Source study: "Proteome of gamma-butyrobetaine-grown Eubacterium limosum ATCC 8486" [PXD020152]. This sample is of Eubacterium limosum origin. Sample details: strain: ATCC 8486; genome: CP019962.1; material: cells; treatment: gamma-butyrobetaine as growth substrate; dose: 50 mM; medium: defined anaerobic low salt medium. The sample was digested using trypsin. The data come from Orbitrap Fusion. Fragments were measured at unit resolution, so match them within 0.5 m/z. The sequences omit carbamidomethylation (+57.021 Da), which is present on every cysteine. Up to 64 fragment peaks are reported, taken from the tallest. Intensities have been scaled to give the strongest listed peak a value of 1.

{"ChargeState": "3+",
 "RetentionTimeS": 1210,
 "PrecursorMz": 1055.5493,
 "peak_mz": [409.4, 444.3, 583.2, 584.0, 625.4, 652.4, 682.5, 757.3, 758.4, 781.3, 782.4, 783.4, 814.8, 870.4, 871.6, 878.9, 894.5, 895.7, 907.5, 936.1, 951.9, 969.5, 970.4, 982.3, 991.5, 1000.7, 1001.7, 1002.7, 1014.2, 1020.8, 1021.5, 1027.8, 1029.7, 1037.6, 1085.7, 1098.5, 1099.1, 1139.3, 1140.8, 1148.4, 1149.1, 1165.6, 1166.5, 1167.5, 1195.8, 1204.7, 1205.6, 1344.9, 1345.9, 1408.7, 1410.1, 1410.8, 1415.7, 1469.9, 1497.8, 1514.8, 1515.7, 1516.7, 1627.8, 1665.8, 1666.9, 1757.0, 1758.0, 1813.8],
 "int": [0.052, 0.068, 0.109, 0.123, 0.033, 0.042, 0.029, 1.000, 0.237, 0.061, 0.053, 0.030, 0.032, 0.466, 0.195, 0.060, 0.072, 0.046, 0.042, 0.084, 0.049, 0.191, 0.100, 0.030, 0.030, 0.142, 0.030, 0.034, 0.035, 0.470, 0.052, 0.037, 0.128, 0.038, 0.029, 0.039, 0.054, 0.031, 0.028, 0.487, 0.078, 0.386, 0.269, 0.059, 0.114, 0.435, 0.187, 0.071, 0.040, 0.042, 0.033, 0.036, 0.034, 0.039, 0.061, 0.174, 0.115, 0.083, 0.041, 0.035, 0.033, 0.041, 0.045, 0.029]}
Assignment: IIGIDLGTTNSCVAVLEGGEPVVIPNAEGNR
Probability: 99%
Formula: C135H226N38O47S
Calculated monoisotopic mass: 3163.6183 Da
Intensity explained: 68%
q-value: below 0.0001
Protein's organism: Eubacterium limosum
Stretches of unproven order: G3-L6, T8-A14, P21-V22, P25-R31
Peak assignments: y7 at 757.3 | y8 at 870.4 | y9 at 969.5 | y11 at 1165.6 | y11^2 at 583.2 | y14 at 1408.7 | y29^2 at 1469.9 | b6 at 625.4 | b7 at 682.5 | b14 at 1415.7 | b15 at 1514.8 | b16 at 1627.8 | b17 at 1757.0 | b17^2 at 878.9 | b18^2 at 907.5 | b19^2 at 936.1 | b20^2 at 1000.7 | b22^2 at 1098.5 | b23^2 at 1148.4 | b24^2 at 1204.7 | b20-H2O^2 at 991.5 | b24-H2O^2 at 1195.8 | y7 M+1 at 758.4 | y8 M+1 at 871.6 | y9 M+1 at 970.4 | y11 M+1 at 1166.5 | b15 M+1 at 1515.7 | b17 M+1 at 1758.0